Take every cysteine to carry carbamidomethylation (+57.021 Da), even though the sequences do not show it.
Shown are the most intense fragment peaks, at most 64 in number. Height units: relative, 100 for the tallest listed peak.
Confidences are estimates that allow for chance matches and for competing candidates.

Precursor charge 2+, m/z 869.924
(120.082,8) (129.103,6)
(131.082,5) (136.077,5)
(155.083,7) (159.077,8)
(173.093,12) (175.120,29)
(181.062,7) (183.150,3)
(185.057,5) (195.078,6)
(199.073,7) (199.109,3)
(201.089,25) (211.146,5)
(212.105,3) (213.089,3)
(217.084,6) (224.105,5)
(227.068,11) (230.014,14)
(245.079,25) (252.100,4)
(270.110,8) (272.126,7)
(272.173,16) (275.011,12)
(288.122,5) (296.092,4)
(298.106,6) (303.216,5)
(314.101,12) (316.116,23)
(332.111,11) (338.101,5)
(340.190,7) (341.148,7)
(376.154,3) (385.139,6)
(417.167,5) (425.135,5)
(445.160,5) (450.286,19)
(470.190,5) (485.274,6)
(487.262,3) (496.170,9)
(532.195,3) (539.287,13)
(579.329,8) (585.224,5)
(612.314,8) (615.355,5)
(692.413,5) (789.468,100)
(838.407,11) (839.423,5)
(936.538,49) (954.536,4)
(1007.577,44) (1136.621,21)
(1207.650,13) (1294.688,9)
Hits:
1. AEDESAEAFPLEFKR (almost certain, 99%)
PTMs: none
Matched intensity: 73%
Backbone bonds with an ion: 13 of 14
Protein: Pro-opiomelanocortin (POMC, P01189)
Position in protein: 164-178
Species: Homo sapiens
Identified fragments: immonium F at 120.082; int. SA-28 at 131.082; int. SA at 159.077; a2 at 173.093; y1 at 175.120; int. PL-28 at 183.150; int. ES-18 at 199.073; b2 at 201.089; int. PL at 211.146; int. ES at 217.084; int. ED-18 at 227.068; int. ED at 245.079; int. AEA at 272.126; a3 at 288.122; b3-18 at 298.106; y2 at 303.216; int. DES-18 at 314.101; b3 at 316.116; int. DES at 332.111; int. PLE at 340.190; a4 at 417.167; b4 at 445.160; y3 at 450.286; int. FPLE at 487.262; b5 at 532.195; y4 at 579.329; b6-18 at 585.224; int. PLEFK at 615.355; y5 at 692.413; y6 at 789.468; y7 at 936.538; y8 at 1007.577; y9 at 1136.621; y10 at 1207.650; y11 at 1294.688

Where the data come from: Source species: Homo sapiens. Which fragmentation method? HCD.